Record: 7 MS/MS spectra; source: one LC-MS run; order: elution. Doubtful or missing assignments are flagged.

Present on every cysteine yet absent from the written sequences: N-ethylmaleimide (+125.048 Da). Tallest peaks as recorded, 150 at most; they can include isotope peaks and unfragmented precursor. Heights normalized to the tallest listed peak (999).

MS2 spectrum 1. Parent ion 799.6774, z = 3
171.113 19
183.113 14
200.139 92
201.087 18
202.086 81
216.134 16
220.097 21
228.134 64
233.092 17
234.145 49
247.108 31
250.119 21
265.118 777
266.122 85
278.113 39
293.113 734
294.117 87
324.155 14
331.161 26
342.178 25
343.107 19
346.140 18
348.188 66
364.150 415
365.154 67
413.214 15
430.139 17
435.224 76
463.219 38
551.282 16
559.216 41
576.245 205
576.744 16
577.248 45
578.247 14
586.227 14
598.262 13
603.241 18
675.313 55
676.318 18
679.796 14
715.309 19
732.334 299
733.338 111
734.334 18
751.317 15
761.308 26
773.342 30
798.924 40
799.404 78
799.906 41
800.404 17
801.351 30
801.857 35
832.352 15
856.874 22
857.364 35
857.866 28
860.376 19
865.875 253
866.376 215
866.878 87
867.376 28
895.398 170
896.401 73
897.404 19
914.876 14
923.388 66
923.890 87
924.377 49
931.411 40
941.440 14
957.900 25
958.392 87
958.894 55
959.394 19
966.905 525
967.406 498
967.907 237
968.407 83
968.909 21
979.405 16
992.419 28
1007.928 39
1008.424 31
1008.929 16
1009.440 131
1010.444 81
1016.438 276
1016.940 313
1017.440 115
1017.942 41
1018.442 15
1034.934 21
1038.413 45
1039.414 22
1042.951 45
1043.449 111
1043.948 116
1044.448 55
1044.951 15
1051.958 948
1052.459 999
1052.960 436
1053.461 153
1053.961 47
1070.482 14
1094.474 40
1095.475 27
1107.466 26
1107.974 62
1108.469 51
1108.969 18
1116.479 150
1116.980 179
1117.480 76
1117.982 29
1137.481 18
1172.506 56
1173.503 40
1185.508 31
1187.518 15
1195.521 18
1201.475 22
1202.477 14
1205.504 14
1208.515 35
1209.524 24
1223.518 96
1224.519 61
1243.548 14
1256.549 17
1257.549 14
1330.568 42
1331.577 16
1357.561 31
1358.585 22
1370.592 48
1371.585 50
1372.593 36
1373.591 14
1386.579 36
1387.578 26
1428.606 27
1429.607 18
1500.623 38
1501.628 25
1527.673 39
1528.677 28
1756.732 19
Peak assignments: 234.145 is y2; 348.188 is y3; 576.245 is y4; 675.313 is y5; 732.334 is y6; 895.398 is y7; 1009.440 is y8; 1172.506 is y9; 1243.548 is y10; 1330.568 is y11; 801.351 is y13^2; 865.875 is y14^2; 923.388 is y15^2; 966.905 is y16^2; 1016.438 is y17^2; 1051.958 is y18^2; 1116.479 is y19^2; 293.113 is b2; 364.150 is b3; 463.219 is b4; 1223.518 is b11; 1386.579 is b12; 1500.623 is b13; 832.352 is b14^2; 216.134 is y2-18; 331.161 is y3-17; 559.216 is y4-17; 715.309 is y6-17; 992.419 is y8-17; 856.874 is y14-18^2; 857.364 is y14-17^2; 914.876 is y15-17^2; 957.900 is y16-18^2; 958.392 is y16-17^2; 1007.928 is y17-17^2; 1042.951 is y18-18^2; 1043.449 is y18-17^2; 1107.466 is y19-18^2; 1107.974 is y19-17^2; 346.140 is b3-18; 1205.504 is b11-18; 265.118 is a2; 435.224 is a4; 1195.521 is a11; 1358.585 is a12; 171.113 is internal-AV; 201.087 is internal-EA; 250.119 is internal-YN-28; 278.113 is internal-YN; 343.107 is internal-CN; 430.139 is internal-CNS; 266.122 is a2 isotope; 294.117 is b2 isotope; 365.154 is b3 isotope; 577.248 is y4 isotope; 578.247 is y4 2nd isotope; 676.318 is y5 isotope; 733.338 is y6 isotope; 734.334 is y6 2nd isotope; 801.857 is y13^2 isotope; 857.866 is y14-17^2 isotope; 866.376 is y14^2 isotope; 866.878 is y14^2 2nd isotope; 867.376 is y14^2 3rd isotope; 896.401 is y7 isotope; 897.404 is y7 2nd isotope; 923.890 is y15^2 isotope; 958.894 is y16-17^2 isotope; 959.394 is y16-17^2 2nd isotope; 967.406 is y16^2 isotope; 967.907 is y16^2 2nd isotope; 968.407 is y16^2 3rd isotope; 1008.424 is y17-17^2 isotope; 1008.929 is y17-17^2 2nd isotope; 1010.444 is y8 isotope; 1016.940 is y17^2 isotope; 1017.440 is y17^2 2nd isotope; 1017.942 is y17^2 3rd isotope; 1043.948 is y18-17^2 isotope; 1044.448 is y18-17^2 2nd isotope; 1044.951 is y18-17^2 3rd isotope; 1052.459 is y18^2 isotope; 1052.960 is y18^2 2nd isotope; 1053.461 is y18^2 3rd isotope; 1108.469 is y19-17^2 isotope; 1108.969 is y19-17^2 2nd isotope; 1116.980 is y19^2 isotope; 1117.480 is y19^2 2nd isotope; 1117.982 is y19^2 3rd isotope; 1173.503 is y9 isotope; 1224.519 is b11 isotope; 1331.577 is y11 isotope; 1387.578 is b12 isotope; 1501.628 is b13 isotope
Call: YEAVSDERDSAYNYGVCNSK selected as M+2 (confidence 99%)

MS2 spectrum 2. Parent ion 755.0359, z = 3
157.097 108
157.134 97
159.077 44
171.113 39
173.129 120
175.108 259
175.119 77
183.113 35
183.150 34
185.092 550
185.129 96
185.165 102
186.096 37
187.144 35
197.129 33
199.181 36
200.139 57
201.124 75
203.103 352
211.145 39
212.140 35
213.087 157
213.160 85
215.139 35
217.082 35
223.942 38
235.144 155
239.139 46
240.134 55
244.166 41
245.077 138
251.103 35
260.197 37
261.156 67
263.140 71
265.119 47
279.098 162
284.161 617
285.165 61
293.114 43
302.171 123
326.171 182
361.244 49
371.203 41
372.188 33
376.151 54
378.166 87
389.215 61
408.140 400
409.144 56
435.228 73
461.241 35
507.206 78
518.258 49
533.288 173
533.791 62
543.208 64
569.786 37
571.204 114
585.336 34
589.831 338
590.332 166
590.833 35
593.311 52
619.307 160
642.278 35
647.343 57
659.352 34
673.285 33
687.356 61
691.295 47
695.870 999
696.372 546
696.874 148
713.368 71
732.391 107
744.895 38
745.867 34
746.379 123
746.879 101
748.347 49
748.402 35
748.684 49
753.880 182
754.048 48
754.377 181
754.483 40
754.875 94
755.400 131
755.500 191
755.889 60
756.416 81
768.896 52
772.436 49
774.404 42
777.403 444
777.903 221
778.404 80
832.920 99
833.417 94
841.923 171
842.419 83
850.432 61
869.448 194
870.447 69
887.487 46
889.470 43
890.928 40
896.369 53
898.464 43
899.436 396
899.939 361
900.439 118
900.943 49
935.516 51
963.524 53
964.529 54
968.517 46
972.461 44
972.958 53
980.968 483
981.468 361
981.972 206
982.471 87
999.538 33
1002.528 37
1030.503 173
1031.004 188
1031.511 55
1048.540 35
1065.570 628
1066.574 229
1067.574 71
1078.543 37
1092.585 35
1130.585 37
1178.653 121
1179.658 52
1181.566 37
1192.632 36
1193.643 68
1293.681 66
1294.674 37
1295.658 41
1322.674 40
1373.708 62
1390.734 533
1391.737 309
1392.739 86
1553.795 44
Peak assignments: 261.156 is y2; 389.215 is y3; 518.258 is y4; 619.307 is y5; 732.391 is y6; 869.448 is y7; 435.228 is y7^2; 968.517 is y8; 1065.570 is y9; 533.288 is y9^2; 1178.653 is y10; 589.831 is y10^2; 1293.681 is y11; 647.343 is y11^2; 1390.734 is y12; 695.870 is y12^2; 1553.795 is y13; 777.403 is y13^2; 841.923 is y14^2; 899.436 is y15^2; 980.968 is y16^2; 1030.503 is y17^2; 203.103 is b2; 302.171 is b3; 371.203 is y3-18; 372.188 is y3-17; 1048.540 is y9-17; 1373.708 is y12-17; 687.356 is y12-17^2; 768.896 is y13-17^2; 832.920 is y14-18^2; 890.928 is y15-17^2; 972.461 is y16-17^2; 185.092 is b2-18; 284.161 is b3-18; 691.295 is b6-18; 175.108 is a2; 173.129 is internal-TV-28; 183.113 is internal-TV-18; 183.150 is internal-LP-28; 187.144 is internal-IT-28; 197.129 is internal-PV; 201.124 is internal-TV; 211.145 is internal-LP; 213.087 is internal-PD; 215.139 is internal-IT; 217.082 is internal-DE-28; 235.144 is internal-VY-28; 245.077 is internal-DE; 251.103 is internal-YD-28; 263.140 is internal-VY; 265.119 is internal-EY-28; 279.098 is internal-YD; 293.114 is internal-EY; 326.171 is internal-PDL; 376.151 is internal-YPD; 378.166 is internal-VYD; 408.140 is internal-YDE; 507.206 is internal-VYDE; 571.204 is internal-YDEY; 659.352 is internal-PDLPVH; 186.096 is b2-18 isotope; 285.165 is b3-18 isotope; 409.144 is internal-YDE isotope; 533.791 is y9^2 isotope; 590.332 is y10^2 isotope; 590.833 is y10^2 2nd isotope; 696.372 is y12^2 isotope; 696.874 is y12^2 2nd isotope; 777.903 is y13^2 isotope; 778.404 is y13^2 2nd isotope; 833.417 is y14-18^2 isotope; 842.419 is y14^2 isotope; 870.447 is y7 isotope; 899.939 is y15^2 isotope; 900.439 is y15^2 2nd isotope; 900.943 is y15^2 3rd isotope; 972.958 is y16-17^2 isotope; 981.468 is y16^2 isotope; 981.972 is y16^2 2nd isotope; 982.471 is y16^2 3rd isotope; 1031.004 is y17^2 isotope; 1031.511 is y17^2 2nd isotope; 1066.574 is y9 isotope; 1067.574 is y9 2nd isotope; 1179.658 is y10 isotope; 1294.674 is y11 isotope; 1391.737 is y12 isotope; 1392.739 is y12 2nd isotope
Call: TTVYDEYPDLPVHITEQNK selected as M+1 (confidence 99%)

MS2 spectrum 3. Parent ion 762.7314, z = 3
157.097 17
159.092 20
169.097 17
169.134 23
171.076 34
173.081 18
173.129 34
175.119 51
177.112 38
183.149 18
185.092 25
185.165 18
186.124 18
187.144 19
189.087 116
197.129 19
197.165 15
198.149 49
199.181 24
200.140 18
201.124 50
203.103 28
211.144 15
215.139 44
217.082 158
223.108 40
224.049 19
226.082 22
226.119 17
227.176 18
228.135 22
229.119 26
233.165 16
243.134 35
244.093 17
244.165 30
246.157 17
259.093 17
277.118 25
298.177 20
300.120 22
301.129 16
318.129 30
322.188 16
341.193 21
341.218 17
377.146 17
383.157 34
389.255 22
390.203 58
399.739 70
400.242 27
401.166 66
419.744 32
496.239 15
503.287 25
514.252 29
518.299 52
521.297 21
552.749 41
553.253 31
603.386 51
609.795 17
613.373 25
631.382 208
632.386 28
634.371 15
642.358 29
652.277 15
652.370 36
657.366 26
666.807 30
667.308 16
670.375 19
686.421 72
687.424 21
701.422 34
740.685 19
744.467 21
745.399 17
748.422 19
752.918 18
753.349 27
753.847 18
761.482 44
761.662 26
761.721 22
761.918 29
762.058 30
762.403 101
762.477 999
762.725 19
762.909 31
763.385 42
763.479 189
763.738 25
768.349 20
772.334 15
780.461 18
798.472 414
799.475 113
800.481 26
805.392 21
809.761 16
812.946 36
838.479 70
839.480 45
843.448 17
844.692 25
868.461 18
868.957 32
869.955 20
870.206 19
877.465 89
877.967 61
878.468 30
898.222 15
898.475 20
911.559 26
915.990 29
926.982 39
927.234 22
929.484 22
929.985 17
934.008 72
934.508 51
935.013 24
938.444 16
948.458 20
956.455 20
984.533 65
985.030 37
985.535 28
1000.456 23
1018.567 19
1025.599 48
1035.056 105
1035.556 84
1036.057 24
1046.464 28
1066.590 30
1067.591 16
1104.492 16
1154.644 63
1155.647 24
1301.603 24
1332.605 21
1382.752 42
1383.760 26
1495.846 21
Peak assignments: 701.422 is y6; 798.472 is y7; 399.739 is y7^2; 911.559 is y8; 1025.599 is y9; 1154.644 is y10; 634.371 is y11^2; 1382.752 is y12; 1495.846 is y13; 748.422 is y13^2; 812.946 is y14^2; 877.465 is y15^2; 934.008 is y16^2; 984.533 is y17^2; 1035.056 is y18^2; 217.082 is b2; 318.129 is b3; 780.461 is y7-18; 868.461 is y15-18^2; 868.957 is y15-17^2; 300.120 is b3-18; 401.166 is b4-18; 514.252 is b5-18; 772.334 is b7-18; 1000.456 is b9-18; 189.087 is a2; 762.403 is precursor^3; 157.097 is internal-PS-28; 183.149 is internal-LP-28; 185.092 is internal-PS; 187.144 is internal-TI-28; 197.129 is internal-TI-18; 200.140 is internal-NL-28; 201.124 is internal-ID-28; 203.103 is internal-TT; 211.144 is internal-LP; 215.139 is internal-TI; 226.082 is internal-EN-18; 228.135 is internal-NL; 229.119 is internal-ID; 243.134 is internal-IE; 244.093 is internal-EN; 259.093 is internal-EE; 652.370 is internal-PPSELK; 400.242 is y7^2 isotope; 799.475 is y7 isotope; 800.481 is y7 2nd isotope; 877.967 is y15^2 isotope; 878.468 is y15^2 2nd isotope; 934.508 is y16^2 isotope; 935.013 is y16^2 2nd isotope; 985.030 is y17^2 isotope; 985.535 is y17^2 2nd isotope; 1035.556 is y18^2 isotope; 1036.057 is y18^2 2nd isotope; 1155.647 is y10 isotope; 1383.760 is y12 isotope
Call: SETTIEEIDIENLPPSELKK selected as M+1 (confidence 99%)

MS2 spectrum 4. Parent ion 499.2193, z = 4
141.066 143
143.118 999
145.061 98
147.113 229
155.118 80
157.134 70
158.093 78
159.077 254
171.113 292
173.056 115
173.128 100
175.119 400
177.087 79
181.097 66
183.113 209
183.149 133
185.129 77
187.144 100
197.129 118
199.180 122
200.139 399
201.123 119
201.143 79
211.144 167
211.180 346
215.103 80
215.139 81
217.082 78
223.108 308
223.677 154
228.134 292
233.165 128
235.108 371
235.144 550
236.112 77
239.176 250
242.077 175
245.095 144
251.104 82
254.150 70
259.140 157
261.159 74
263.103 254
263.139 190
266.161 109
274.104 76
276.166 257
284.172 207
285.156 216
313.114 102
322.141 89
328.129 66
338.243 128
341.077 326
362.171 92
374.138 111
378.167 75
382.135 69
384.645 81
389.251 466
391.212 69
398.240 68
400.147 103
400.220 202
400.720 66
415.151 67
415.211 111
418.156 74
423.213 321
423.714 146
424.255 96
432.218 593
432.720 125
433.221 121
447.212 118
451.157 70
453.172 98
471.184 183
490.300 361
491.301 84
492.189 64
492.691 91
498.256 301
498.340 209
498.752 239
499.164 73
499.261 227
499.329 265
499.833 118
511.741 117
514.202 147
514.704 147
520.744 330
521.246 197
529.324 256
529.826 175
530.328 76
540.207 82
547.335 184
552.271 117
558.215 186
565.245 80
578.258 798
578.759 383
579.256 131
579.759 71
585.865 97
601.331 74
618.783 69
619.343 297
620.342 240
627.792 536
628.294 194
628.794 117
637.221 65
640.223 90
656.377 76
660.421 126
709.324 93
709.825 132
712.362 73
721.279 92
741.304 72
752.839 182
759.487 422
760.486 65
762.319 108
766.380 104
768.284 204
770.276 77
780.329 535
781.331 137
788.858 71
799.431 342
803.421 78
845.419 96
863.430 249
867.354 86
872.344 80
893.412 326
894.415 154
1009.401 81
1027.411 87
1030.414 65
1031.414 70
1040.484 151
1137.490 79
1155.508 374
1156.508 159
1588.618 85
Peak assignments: 147.113 is y1; 284.172 is y2; 415.211 is y3; 552.271 is y4; 780.329 is y5; 893.412 is y6; 447.212 is y6^2; 1040.484 is y7; 520.744 is y7^2; 1155.508 is y8; 578.258 is y8^2; 627.792 is y9^2; 709.324 is y10^2; 752.839 is y11^2; 159.077 is b2; 274.104 is b3; 418.156 is b5; 266.161 is y2-18; 1137.490 is y8-18; 618.783 is y9-18^2; 141.066 is b2-18; 313.114 is b4-18; 400.147 is b5-18; 471.184 is b6-18; 558.215 is b7-18; 721.279 is b8-18; 322.141 is internal-ASY; 362.171 is internal-VDF; 378.167 is internal-YVD; 521.246 is y7^2 isotope; 578.759 is y8^2 isotope; 579.256 is y8^2 2nd isotope; 579.759 is y8^2 3rd isotope; 628.294 is y9^2 isotope; 628.794 is y9^2 2nd isotope; 709.825 is y10^2 isotope; 781.331 is y5 isotope; 894.415 is y6 isotope; 1156.508 is y8 isotope
Call: GTDGSASYVDFLCHMHK selected as M+1 (confidence 99%)

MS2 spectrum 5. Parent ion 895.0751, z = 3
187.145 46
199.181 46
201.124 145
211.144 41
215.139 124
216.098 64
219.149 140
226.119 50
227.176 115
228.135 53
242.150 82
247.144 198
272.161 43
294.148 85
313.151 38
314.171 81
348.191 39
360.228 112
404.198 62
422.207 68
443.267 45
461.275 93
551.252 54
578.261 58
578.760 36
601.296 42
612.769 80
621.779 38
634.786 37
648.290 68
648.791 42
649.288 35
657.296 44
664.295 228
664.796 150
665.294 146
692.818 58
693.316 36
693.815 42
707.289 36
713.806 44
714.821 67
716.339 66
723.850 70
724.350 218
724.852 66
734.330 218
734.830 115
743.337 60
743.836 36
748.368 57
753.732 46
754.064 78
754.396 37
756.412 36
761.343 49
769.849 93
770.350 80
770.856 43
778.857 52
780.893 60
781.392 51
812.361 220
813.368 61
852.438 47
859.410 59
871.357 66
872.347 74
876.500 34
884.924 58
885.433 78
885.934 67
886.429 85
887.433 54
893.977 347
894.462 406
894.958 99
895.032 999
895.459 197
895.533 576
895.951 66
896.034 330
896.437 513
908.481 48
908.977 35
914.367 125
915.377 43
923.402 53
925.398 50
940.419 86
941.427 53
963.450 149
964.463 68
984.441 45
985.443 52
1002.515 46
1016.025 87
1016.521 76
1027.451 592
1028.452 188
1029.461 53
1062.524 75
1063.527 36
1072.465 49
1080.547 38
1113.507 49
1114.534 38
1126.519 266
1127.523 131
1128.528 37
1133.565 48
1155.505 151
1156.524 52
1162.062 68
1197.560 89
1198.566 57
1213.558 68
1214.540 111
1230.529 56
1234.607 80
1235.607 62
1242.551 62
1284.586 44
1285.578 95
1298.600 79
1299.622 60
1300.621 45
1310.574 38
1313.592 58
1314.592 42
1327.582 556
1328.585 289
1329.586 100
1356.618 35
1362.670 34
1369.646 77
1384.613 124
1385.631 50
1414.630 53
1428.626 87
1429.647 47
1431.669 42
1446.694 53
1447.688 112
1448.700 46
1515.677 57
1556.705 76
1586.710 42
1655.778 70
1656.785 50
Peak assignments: 294.148 is y2; 422.207 is y3; 551.252 is y4; 812.361 is y6; 940.419 is y7; 1126.519 is y9; 1197.560 is y10; 1298.600 is y11; 1369.646 is y12; 884.924 is y16^2; 914.367 is b7; 1027.451 is b8; 1155.505 is b9; 578.261 is b9^2; 1242.551 is b10; 621.779 is b10^2; 1313.592 is b11; 657.296 is b11^2; 1384.613 is b12; 692.818 is b12^2; 743.337 is b13^2; 1556.705 is b14; 778.857 is b14^2; 1655.778 is b15; 404.198 is y3-18; 601.296 is y5-64; 748.368 is y6-64; 923.402 is y7-17; 963.450 is y8-64; 1062.524 is y9-64; 1133.565 is y10-64; 1234.607 is y11-64; 612.769 is b10-18^2; 648.290 is b11-18^2; 734.330 is b13-18^2; 769.849 is b14-18^2; 201.124 is a2; 1127.523 is a9; 1356.618 is a12; 272.161 is internal-TAV; 578.760 is b9^2 isotope; 648.791 is b11-18^2 isotope; 649.288 is b11-18^2 2nd isotope; 693.316 is b12^2 isotope; 693.815 is b12^2 2nd isotope; 734.830 is b13-18^2 isotope; 743.836 is b13^2 isotope; 770.350 is b14-18^2 isotope; 770.856 is b14-18^2 2nd isotope; 813.368 is y6 isotope; 885.433 is y16^2 isotope; 885.934 is y16^2 2nd isotope; 886.429 is y16^2 3rd isotope; 915.377 is b7 isotope; 941.427 is y7 isotope; 1028.452 is b8 isotope; 1029.461 is b8 2nd isotope; 1063.527 is y9-64 isotope; 1128.528 is a9 isotope; 1198.566 is y10 isotope; 1235.607 is y11-64 isotope; 1314.592 is b11 isotope; 1656.785 is b15 isotope
Call: LDDRCGELQSAATAVSQFNEQM[+15.9949]K selected as M+1 (confidence 99%)

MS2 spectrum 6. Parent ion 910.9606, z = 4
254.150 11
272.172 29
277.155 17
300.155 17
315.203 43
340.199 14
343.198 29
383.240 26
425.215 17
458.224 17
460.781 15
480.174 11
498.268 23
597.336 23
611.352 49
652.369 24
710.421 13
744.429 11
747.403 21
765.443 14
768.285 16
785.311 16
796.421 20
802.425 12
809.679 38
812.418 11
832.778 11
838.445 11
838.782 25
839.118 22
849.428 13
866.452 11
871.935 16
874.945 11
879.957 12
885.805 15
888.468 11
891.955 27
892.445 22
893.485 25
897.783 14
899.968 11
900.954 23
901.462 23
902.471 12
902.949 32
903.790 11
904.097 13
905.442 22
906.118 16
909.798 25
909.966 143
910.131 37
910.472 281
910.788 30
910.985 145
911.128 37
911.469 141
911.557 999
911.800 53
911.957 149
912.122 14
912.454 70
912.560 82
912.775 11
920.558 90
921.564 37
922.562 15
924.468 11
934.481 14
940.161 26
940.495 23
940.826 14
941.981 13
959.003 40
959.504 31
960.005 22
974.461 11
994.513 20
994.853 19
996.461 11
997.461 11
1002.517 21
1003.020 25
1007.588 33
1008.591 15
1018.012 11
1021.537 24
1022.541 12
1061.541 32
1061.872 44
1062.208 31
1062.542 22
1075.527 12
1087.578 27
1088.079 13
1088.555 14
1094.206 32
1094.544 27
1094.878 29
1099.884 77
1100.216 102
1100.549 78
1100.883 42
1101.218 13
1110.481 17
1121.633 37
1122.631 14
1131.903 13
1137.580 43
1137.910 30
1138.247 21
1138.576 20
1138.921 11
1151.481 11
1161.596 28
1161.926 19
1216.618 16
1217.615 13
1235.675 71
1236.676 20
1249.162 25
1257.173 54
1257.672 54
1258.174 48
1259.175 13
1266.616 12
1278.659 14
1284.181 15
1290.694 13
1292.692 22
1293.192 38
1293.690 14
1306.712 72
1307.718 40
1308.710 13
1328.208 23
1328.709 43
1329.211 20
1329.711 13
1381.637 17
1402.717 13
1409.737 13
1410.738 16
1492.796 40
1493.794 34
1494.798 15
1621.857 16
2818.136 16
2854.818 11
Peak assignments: 383.240 is y3; 498.268 is y4; 611.352 is y5; 710.421 is y6; 920.558 is y8; 460.781 is y8^2; 1007.588 is y9; 1121.633 is y10; 1235.675 is y11; 1306.712 is y12; 1492.796 is y13; 959.003 is y17^2; 1002.517 is y18^2; 1087.578 is y20^2; 1257.173 is y23^2; 838.445 is y23^3; 1292.692 is y24^2; 1328.208 is y25^2; 885.805 is y25^3; 1409.737 is y26^2; 940.161 is y26^3; 994.513 is y27^3; 1061.541 is y29^3; 1099.884 is y30^3; 1137.580 is y31^3; 343.198 is b4; 458.224 is b5; 866.452 is y15-17^2; 1284.181 is y24-17^2; 1110.481 is b11-17; 315.203 is a4; 300.155 is internal-ALD; 340.199 is internal-PNK; 425.215 is internal-PAQQ; 480.174 is internal-DSNY; 597.336 is internal-PNKGLS; 838.782 is y23^3 isotope; 839.118 is y23^3 2nd isotope; 921.564 is y8 isotope; 922.562 is y8 2nd isotope; 940.495 is y26^3 isotope; 940.826 is y26^3 2nd isotope; 959.504 is y17^2 isotope; 960.005 is y17^2 2nd isotope; 994.853 is y27^3 isotope; 1003.020 is y18^2 isotope; 1008.591 is y9 isotope; 1061.872 is y29^3 isotope; 1062.208 is y29^3 2nd isotope; 1062.542 is y29^3 3rd isotope; 1088.079 is y20^2 isotope; 1100.216 is y30^3 isotope; 1100.549 is y30^3 2nd isotope; 1100.883 is y30^3 3rd isotope; 1122.631 is y10 isotope; 1137.910 is y31^3 isotope; 1138.247 is y31^3 2nd isotope; 1138.576 is y31^3 3rd isotope; 1236.676 is y11 isotope; 1257.672 is y23^2 isotope; 1258.174 is y23^2 2nd isotope; 1293.192 is y24^2 isotope; 1293.690 is y24^2 2nd isotope; 1307.718 is y12 isotope; 1308.710 is y12 2nd isotope; 1328.709 is y25^2 isotope; 1329.211 is y25^2 2nd isotope; 1329.711 is y25^2 3rd isotope; 1493.794 is y13 isotope; 1494.798 is y13 2nd isotope
Call: ASALDSNYYAAPNKGLSPAQQWANNSPLVLDHVK selected as M+1 (confidence 95%)

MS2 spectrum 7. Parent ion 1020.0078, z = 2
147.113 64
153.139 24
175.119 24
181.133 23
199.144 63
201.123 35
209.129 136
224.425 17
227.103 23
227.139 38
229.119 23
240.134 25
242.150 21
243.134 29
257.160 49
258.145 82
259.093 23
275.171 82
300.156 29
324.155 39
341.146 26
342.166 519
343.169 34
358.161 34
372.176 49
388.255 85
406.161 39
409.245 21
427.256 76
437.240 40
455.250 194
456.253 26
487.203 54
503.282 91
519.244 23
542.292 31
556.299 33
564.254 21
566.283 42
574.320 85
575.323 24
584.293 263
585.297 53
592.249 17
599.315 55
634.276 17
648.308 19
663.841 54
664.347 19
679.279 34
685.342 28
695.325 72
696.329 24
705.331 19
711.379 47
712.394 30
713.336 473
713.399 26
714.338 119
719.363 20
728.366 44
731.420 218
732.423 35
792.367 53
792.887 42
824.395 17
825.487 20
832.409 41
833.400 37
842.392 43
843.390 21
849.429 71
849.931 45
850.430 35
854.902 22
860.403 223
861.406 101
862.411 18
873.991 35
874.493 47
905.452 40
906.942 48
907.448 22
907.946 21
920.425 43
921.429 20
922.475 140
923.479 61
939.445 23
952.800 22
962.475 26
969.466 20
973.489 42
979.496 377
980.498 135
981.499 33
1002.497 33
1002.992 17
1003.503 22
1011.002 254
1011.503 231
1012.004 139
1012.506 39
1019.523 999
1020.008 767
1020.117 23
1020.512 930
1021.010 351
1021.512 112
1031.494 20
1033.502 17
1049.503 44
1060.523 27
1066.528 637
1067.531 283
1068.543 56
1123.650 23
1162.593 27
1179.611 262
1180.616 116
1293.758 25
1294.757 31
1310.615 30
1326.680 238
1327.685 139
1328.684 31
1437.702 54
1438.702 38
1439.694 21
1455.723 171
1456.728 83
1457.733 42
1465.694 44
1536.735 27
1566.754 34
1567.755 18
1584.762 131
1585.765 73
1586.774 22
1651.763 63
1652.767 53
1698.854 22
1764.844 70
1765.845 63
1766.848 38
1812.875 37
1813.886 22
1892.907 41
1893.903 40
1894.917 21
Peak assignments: 147.113 is y1; 275.171 is y2; 388.255 is y3; 503.282 is y4; 574.320 is y5; 711.379 is y6; 922.475 is y8; 979.496 is y9; 1066.528 is y10; 1179.611 is y11; 1326.680 is y12; 663.841 is y12^2; 1455.723 is y13; 728.366 is y13^2; 1584.762 is y14; 792.887 is y14^2; 849.429 is y15^2; 1812.875 is y16; 906.942 is y16^2; 227.139 is b2; 342.166 is b3; 455.250 is b4; 584.293 is b5; 713.336 is b6; 860.403 is b7; 973.489 is b8; 1060.523 is b9; 1465.694 is b13; 1536.735 is b14; 1651.763 is b15; 1764.844 is b16; 1892.907 is b17; 257.160 is y2-18; 258.145 is y2-17; 905.452 is y8-17; 962.475 is y9-17; 1049.503 is y10-17; 1162.593 is y11-17; 1437.702 is y13-18; 719.363 is y13-18^2; 1566.754 is y14-18; 209.129 is b2-18; 324.155 is b3-18; 437.240 is b4-18; 566.283 is b5-18; 695.325 is b6-18; 842.392 is b7-18; 1310.615 is b12-18; 199.144 is a2; 427.256 is a4; 556.299 is a5; 685.342 is a6; 832.409 is a7; 1011.002 is precursor-18^2; 1020.008 is precursor^2; 201.123 is internal-IS; 229.119 is internal-DL; 242.150 is internal-IQ; 243.134 is internal-LE; 259.093 is internal-EE; 300.156 is internal-ADL; 358.161 is internal-DLE; 372.176 is internal-LEE; 406.161 is internal-EEF; 487.203 is internal-DLEE; 519.244 is internal-LEEF; 648.308 is internal-PNHADI; 343.169 is b3 isotope; 456.253 is b4 isotope; 575.323 is y5 isotope; 585.297 is b5 isotope; 664.347 is y12^2 isotope; 696.329 is b6-18 isotope; 714.338 is b6 isotope; 843.390 is b7-18 isotope; 849.931 is y15^2 isotope; 850.430 is y15^2 2nd isotope; 861.406 is b7 isotope; 862.411 is b7 2nd isotope; 907.448 is y16^2 isotope; 907.946 is y16^2 2nd isotope; 923.479 is y8 isotope; 980.498 is y9 isotope; 981.499 is y9 2nd isotope; 1011.503 is precursor-18^2 isotope; 1012.004 is precursor-18^2 2nd isotope; 1012.506 is precursor-18^2 3rd isotope; 1020.512 is precursor^2 isotope; 1021.010 is precursor^2 2nd isotope; 1021.512 is precursor^2 3rd isotope; 1067.531 is y10 isotope; 1068.543 is y10 2nd isotope; 1180.616 is y11 isotope; 1327.685 is y12 isotope; 1328.684 is y12 2nd isotope; 1438.702 is y13-18 isotope; 1439.694 is y13-18 2nd isotope; 1456.728 is y13 isotope; 1457.733 is y13 2nd isotope; 1567.755 is y14-18 isotope; 1585.765 is y14 isotope; 1586.774 is y14 2nd isotope; 1652.767 is b15 isotope; 1765.845 is b16 isotope; 1766.848 is b16 2nd isotope; 1813.886 is y16 isotope; 1893.903 is b17 isotope; 1894.917 is b17 2nd isotope
Call: [+42.0106]-LADLEEFISGPNHADIQK (confidence 75%); alternatively none of these (confidence 25%)

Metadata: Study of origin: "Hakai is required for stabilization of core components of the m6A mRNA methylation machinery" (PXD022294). The material is from Drosophila melanogaster. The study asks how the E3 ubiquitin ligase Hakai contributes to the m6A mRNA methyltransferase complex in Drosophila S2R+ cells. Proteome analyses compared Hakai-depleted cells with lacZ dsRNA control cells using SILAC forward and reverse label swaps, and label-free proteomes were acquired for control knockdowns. Sample conditions: strain: S2R+; material: cells; genotype: control knockdown (lacZ dsRNA). Proteins were cut into peptides with trypsin. Setup: Q Exactive Plus, HCD.